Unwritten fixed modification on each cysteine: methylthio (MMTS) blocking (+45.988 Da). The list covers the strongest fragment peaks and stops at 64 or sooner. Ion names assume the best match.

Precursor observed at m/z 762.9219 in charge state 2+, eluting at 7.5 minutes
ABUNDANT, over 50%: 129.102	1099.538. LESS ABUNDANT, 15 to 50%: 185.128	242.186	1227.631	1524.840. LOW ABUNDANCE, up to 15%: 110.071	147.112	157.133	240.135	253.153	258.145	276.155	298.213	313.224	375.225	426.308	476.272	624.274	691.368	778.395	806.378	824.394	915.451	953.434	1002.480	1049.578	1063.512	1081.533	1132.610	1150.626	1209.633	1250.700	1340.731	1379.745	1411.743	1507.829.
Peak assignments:
  1099.538 y(11)
  129.102 y(1)-H2O
  1524.840 precursor
  185.128 b(2)
  1227.631 y(12)
  242.186 LK internal
  1081.533 y(11)-H2O
  1132.610 b(12)-H2O
  778.395 y(8)
  1411.743 y(14)
  258.145 y(2)-H2O
  298.213 b(3)
  915.451 y(9)
  1002.480 y(10)
  276.155 y(2)
  147.112 y(1)
  1150.626 b(12)
  157.133 a(2)
  691.368 y(7)
  1209.633 y(12)-H2O
  1049.578 b(11)
  476.272 y(4)
  375.225 y(3)
  1340.731 y(13)
  426.308 b(4)
  313.224 ALK internal
  110.071 Imm-H
Peptide call: IALKPSHSSGATVEK (prob. 0.99)
Modifications: none
Molecular formula: C66H113N19O22
Calculated mass: 1523.8308 Da
Precursor error: -1.0 ppm
Cleavages seen: 12 of 14
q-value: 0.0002
Source protein: Vitellogenin (EOD39_13742, A0A662YPA3)
Observed mass: 1523.829 Da
Order not fixed by the main ion series: S9-A11

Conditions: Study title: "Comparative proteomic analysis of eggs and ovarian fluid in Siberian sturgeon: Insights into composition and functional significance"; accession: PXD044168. Species sampled: Acipenser baerii. The peptides come from proteins digested with trypsin. The experiment used Orbitrap Exploris 480 as its mass spectrometer.